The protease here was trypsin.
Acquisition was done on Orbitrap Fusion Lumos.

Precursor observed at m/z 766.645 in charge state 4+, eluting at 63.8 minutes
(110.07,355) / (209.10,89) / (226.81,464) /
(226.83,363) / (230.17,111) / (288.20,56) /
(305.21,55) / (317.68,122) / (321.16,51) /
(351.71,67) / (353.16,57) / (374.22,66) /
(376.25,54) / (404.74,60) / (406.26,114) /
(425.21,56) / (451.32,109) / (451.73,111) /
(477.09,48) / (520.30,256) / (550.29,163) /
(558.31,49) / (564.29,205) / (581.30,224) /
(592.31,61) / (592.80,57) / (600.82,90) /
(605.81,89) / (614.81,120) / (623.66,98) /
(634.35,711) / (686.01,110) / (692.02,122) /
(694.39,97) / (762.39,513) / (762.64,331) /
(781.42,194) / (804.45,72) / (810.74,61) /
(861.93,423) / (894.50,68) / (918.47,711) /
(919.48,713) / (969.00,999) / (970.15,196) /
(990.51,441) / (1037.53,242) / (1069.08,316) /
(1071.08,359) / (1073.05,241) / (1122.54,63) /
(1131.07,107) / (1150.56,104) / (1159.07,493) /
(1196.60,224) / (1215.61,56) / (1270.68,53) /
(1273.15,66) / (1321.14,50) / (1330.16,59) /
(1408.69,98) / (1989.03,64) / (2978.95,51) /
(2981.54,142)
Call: [TMTpro]-TNNIGDAHTIGTRPDNGMLSLGVSYR (99%)
Mods: a TMTpro tag on the N-terminus
Molecular formula: C123[13C]7H212N38[15N]2O43S
Theoretical neutral mass: 3062.5528 Da
Observed mass: 3062.551 Da
Termini: one end was not made by the enzyme
Residues whose order the peaks leave open: G11-R13, P14-D15, N16-M18, G22-V23, S24-R26
Matched peaks:
immonium H: 110.07
int AH: 209.10
tag ion: 305.21
y(2)-17: 321.16
b(1): 406.26
y(3): 425.21
b(2): 520.30
b(8)^2: 564.29
y(5): 581.30
b(9)-18^2: 605.81
b(9)^2: 614.81
b(3): 634.35
y(19)^3: 692.02
y(6): 694.39
p-17^4: 762.39
p-17^4 13C: 762.64
y(7): 781.42
b(5): 804.45
y(23)^3: 810.74
y(16)^2: 861.93
y(8): 894.50
y(17)^2: 918.47
b(6): 919.48
y(18)^2: 969.00
b(7): 990.51
y(19)^2: 1037.53
y(20)^2: 1073.05
y(22)-17^2: 1150.56
y(22)^2: 1159.07
y(11): 1196.60
y(23)^2: 1215.61
y(25)-17^2: 1321.14
y(13): 1408.69